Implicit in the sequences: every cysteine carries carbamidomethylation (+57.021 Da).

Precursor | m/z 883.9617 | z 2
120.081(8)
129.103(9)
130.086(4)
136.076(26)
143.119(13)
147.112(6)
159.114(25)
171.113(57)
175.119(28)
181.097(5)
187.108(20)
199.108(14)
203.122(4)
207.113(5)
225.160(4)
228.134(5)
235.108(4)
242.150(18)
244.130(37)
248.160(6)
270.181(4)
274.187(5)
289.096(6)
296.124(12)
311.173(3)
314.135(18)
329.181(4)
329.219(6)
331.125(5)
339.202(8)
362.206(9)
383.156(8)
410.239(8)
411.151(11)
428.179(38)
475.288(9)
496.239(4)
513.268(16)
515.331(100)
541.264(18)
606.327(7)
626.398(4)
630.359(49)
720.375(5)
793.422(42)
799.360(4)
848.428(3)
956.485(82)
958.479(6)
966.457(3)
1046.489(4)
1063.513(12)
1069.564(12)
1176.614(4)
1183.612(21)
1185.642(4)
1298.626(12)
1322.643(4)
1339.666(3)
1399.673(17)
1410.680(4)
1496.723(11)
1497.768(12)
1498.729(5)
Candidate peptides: {"SVGLAYLNTQNMLNTK": "almost certain"}
Molecular formula: C76H127N21O25S
Calculated monoisotopic mass: 1765.9033 Da
Error: +3.2 ppm
Protein match: Tetratricopeptide repeat protein (HMPREF9195_01584, A0AA87NQ19)
Location: 1159-1174
Measured neutral mass: 1765.909 Da
Labelled peaks: 129.103 [y1-H2O+] | 130.086 [y1-NH3+] | 136.076 [imm Y] | 147.112 [y1+] | 159.114 [a2+] | 187.108 [b2+] | 242.150 [internal GLA] | 244.130 [b3+] | 248.160 [y2+] | 270.181 [internal VGL] | 311.173 [internal LNT-H2O] | 329.181 [internal LNT] | 339.202 [b4-H2O+] | 362.206 [y3+] | 410.239 [b5-H2O+] | 475.288 [y4+] | 606.327 [y5+] | 720.375 [y6+] | 848.428 [y7+] | 1046.489 [y9-NH3+] | 1063.513 [y9+] | 1176.614 [y10+] | 1322.643 [y11-NH3+] | 1339.666 [y11+] | 1410.680 [y12+]

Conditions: Sample details: material: cell pellet. Proteolysis was carried out with trypsin. The instrument was Q Exactive.